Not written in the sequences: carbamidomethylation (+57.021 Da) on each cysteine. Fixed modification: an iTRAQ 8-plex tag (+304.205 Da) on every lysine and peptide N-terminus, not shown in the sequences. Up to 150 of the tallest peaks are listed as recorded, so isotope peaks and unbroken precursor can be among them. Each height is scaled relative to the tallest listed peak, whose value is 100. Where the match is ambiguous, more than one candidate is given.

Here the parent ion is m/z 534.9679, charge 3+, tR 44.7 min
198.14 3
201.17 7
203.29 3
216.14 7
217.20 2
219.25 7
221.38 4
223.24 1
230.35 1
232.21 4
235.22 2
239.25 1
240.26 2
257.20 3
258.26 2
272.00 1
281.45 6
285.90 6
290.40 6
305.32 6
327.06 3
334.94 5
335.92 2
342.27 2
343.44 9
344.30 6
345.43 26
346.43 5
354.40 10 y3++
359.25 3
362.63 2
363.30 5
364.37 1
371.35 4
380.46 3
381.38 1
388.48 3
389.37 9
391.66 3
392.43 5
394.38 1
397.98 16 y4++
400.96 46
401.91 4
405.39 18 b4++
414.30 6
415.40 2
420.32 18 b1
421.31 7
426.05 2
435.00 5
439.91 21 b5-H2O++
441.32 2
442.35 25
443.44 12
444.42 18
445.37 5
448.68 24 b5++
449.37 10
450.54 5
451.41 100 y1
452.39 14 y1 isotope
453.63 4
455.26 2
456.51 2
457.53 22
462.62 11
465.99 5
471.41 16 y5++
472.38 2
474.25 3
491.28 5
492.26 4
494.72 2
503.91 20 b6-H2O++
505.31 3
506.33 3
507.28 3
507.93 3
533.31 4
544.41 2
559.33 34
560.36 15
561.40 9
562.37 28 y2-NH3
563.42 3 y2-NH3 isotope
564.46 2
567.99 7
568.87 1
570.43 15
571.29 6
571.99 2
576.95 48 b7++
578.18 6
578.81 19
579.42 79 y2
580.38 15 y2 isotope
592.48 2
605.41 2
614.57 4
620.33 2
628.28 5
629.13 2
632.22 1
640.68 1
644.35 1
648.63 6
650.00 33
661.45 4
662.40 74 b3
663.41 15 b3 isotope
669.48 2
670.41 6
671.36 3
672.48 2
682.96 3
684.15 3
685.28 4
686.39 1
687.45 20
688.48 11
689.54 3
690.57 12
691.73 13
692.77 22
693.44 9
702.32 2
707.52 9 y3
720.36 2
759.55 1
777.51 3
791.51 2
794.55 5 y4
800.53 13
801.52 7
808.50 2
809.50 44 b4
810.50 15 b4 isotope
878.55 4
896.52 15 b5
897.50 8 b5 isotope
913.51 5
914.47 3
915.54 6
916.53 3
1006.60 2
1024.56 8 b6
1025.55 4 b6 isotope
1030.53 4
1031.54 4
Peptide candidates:
1. DLEFSQQK	99%
Elemental formula: C57[13C]14H115N17[15N]2O22
Error: -3.5 ppm
Precursor neutral mass: 1601.882 Da

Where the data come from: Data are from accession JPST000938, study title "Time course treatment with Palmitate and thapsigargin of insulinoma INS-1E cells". Sample species: Rattus rattus. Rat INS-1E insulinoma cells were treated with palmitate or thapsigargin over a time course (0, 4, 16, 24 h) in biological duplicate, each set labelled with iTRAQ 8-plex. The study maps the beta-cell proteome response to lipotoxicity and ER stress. Recorded for this sample: material: INS-1E insulinoma cells; strain: INS-1E. Protein digestion was performed with trypsin. MS instrument: LTQ Orbitrap Velos | fragmentation: CID. Fragment m/z values are accurate only to about 0.5.